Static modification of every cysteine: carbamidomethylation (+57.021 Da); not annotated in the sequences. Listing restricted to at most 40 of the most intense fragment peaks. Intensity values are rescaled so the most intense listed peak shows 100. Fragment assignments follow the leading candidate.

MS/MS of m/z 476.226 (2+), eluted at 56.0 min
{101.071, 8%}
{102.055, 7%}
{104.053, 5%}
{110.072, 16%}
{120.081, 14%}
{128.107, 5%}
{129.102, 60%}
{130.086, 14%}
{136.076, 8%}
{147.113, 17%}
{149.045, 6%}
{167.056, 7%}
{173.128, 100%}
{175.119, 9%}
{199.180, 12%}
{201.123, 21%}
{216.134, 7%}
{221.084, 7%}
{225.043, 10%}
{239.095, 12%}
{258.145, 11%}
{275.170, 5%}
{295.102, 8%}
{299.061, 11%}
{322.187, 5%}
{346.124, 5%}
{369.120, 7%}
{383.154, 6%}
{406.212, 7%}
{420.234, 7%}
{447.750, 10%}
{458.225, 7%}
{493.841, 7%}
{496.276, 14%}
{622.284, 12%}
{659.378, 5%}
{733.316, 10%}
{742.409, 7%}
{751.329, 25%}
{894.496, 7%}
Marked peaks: y(1) 147.113, y(2) 275.170, y(3) 406.212, y(5) 622.284, y(6) 751.329, b(2) 201.123, y(1)-H2O 129.102, y(1)-NH3 130.086, y(2)-NH3 258.145, y(6)-H2O 733.316, a(2) 173.128, ETD internal 346.124, immonium Q 101.071, immonium E 102.055, immonium M 104.053
Assignment: SLETDMQK
P(correct): 99%
PTMs: none | Monoisotopic mass: 950.4379 Da | Explained intensity: 59% | Species: Homo sapiens | Measured neutral mass: 950.437 Da

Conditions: Taxon: Homo sapiens. Sample details: material: ejaculated spermatozoa. Digestion enzyme: trypsin. Dissociation method: HCD.